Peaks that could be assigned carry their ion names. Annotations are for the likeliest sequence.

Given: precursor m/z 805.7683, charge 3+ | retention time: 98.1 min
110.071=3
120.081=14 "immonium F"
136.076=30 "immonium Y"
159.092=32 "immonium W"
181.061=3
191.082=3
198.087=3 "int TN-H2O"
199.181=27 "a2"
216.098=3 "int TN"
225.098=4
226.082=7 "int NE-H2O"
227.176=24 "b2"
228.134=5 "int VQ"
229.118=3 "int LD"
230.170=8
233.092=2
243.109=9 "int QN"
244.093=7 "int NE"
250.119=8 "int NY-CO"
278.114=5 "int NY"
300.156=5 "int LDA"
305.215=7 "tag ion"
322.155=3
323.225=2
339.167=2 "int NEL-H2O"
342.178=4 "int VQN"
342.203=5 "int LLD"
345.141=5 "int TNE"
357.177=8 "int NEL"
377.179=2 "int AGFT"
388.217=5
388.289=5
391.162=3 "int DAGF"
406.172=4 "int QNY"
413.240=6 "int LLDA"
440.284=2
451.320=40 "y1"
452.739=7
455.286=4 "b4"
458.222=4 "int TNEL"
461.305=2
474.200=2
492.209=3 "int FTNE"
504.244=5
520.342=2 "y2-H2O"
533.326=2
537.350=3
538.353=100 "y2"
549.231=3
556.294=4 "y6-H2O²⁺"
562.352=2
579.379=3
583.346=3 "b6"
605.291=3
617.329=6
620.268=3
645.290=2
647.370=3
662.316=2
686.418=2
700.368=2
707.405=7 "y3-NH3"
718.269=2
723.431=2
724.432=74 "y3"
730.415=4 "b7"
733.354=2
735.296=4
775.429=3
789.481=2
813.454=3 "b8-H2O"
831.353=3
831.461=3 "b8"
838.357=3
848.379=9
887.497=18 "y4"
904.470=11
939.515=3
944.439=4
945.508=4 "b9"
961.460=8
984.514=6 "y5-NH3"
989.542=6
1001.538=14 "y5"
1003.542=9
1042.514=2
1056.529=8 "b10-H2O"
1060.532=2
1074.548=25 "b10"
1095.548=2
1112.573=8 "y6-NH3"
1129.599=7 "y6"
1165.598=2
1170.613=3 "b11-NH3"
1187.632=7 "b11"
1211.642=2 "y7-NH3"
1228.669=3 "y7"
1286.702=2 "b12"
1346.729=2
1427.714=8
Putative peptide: ILLDAGFTNELVQNYWSK[+304.2071] 99%
Modifications: a TMTpro tag on K18
Explained intensity: 76%
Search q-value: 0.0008
Protein match: Voltage-dependent calcium channel subunit alpha-2/delta-1 (Cacna2d1, P54290)
Protein positions: 693-710
Taxon: Rattus norvegicus
Precursor neutral mass: 2414.283 Da

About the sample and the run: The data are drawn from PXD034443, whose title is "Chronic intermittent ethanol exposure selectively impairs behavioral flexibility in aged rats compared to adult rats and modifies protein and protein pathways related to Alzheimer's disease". The analysed material came from Rattus norvegicus. Sample conditions: material: hippocampus; time: young adult (8 weeks old at start); tmt mix: ethanol gavage and water gavage rats; fraction: 11. Proteins were proteolysed with trypsin. Instrument: Q Exactive HF.